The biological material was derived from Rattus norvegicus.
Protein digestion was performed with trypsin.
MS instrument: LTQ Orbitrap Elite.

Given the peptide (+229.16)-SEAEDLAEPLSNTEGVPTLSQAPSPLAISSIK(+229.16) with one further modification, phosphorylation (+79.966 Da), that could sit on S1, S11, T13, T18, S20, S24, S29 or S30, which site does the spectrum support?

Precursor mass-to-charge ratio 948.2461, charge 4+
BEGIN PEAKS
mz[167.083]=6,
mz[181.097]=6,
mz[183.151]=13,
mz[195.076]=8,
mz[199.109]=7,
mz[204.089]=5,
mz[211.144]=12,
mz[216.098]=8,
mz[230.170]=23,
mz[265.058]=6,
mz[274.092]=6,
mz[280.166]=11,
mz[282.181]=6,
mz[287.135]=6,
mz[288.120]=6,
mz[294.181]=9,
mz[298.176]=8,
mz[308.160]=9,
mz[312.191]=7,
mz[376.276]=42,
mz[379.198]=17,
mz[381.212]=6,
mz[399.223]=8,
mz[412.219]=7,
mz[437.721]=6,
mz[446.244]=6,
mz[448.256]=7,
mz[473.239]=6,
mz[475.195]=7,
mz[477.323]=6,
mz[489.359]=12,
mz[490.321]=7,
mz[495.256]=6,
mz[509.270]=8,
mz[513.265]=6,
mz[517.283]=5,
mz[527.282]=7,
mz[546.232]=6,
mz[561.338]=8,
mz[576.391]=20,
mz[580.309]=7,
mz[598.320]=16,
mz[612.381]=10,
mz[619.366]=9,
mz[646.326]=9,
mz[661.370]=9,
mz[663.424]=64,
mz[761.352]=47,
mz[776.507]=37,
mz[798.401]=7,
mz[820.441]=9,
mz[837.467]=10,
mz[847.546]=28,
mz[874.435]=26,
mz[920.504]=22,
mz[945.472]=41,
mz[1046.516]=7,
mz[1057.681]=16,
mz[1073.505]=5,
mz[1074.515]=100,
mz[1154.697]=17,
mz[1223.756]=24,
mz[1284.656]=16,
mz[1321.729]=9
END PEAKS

With the modification on S24 there is a fit to y10^2 at 661.370 and y10 at 1321.729; with it on S20 there is not. Ion evidence (y4 at 663.424, y5 at 776.507 and y6 at 847.546) fits S24, not S29. y10^2 at 661.370 and y10 at 1321.729 will fit S24 but will not fit T18. With the modification at S24, the peptide reads (+229.16)-SEAEDLAEPLSNTEGVPTLSQAPS(+79.97)PLAISSIK(+229.16).

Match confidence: near certain, 99%
Ion assignments: 376.276 (y1), 489.359 (y2), 576.391 (y3), 663.424 (y4), 776.507 (y5), 847.546 (y6), 1057.681 (y8), 1321.729 (y10), 661.370 (y10^2), 446.244 (b2), 517.283 (b3), 646.326 (b4), 761.352 (b5), 874.435 (b6), 945.472 (b7), 1074.515 (b8), 1284.656 (b10), 1223.756 (y10-98), 612.381 (y10-98^2), 1046.516 (a8), 181.097 (int PT-18), 183.151 (int PL-28), 199.109 (int PT), 211.144 (int PL), 216.098 (int NT), 265.058 (int PS(+79.97)), 280.166 (int PLS-18), 282.181 (int PLA), 287.135 (int SQA), 288.120 (int TEG), 294.181 (int PTL-18), 298.176 (int PLS), 312.191 (int PTL), 399.223 (int PTLS), 412.219 (int PLSN), 475.195 (int PS(+79.97)PL), 513.265 (int PLSNT), 527.282 (int PTLSQ), 546.232 (int PS(+79.97)PLA), 598.320 (int PTLSQA), 230.170 (whole tag)